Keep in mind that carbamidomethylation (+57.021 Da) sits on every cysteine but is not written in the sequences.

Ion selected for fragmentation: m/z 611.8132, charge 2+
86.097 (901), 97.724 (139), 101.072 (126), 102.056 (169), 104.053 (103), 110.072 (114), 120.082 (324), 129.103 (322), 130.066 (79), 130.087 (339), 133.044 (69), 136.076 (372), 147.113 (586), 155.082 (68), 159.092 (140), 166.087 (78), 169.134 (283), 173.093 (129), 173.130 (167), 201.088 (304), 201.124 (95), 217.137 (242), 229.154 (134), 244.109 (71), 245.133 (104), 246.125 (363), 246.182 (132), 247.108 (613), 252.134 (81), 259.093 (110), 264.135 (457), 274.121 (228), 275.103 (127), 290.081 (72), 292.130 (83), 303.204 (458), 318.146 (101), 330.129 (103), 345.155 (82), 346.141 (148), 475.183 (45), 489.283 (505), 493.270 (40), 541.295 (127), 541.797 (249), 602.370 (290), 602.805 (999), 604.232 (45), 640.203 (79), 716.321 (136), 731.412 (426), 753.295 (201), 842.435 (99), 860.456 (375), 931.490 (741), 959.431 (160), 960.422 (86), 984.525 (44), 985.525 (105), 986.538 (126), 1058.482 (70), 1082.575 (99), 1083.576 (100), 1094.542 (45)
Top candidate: QYAEEIWGVK
Chance of being right: 99%
Runners-up: none found
Molecular formula: C57H83N13O17 | Theoretical neutral mass: 1221.6030 Da | Explained intensity: 67% | Source protein: Alpha-1,4 glucan phosphorylase (NEMVEDRAFT_v1g149999, A7T8B9) | Position in protein: 149-158 | Neutral mass: 1221.612 Da
Fragment matches:
L/I immonium	86.097
a1+	101.072
E immonium	102.056
y1-H2O+	129.103
y1-NH3+	130.087
Y immonium	136.076
y1+	147.113
W immonium	159.092
int(AE-CO)	173.093
int(AE)	201.088
y2-NH3+	229.154
int(WG)	244.109
y2+	246.182
int(EE)	259.093
a2+	264.135
b2-H2O+	274.121
b2-NH3+	275.103
b2+	292.130
y3+	303.204
int(AEE)	330.129
b3-H2O+	345.155
b3-NH3+	346.141
b4-NH3+	475.183
y4+	489.283
y5+	602.370
parent-H2O++	602.805
b5-NH3+	604.232
b6-H2O+	716.321
y6+	731.412
y7+	860.456
y8+	931.490
b8-H2O+	959.431

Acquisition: The biological material was derived from Nematostella vectensis. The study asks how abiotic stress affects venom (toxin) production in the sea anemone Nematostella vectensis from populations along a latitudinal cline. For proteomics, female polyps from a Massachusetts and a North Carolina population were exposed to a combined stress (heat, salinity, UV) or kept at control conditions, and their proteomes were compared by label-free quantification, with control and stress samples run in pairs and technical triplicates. Sample conditions: material: whole polyps (3 females pooled); strain: North Carolina population; treatment: control (20 °C, normal conditions). The proteins were cleaved with trypsin. Peptides were fragmented with HCD and the spectra were recorded on Q Exactive.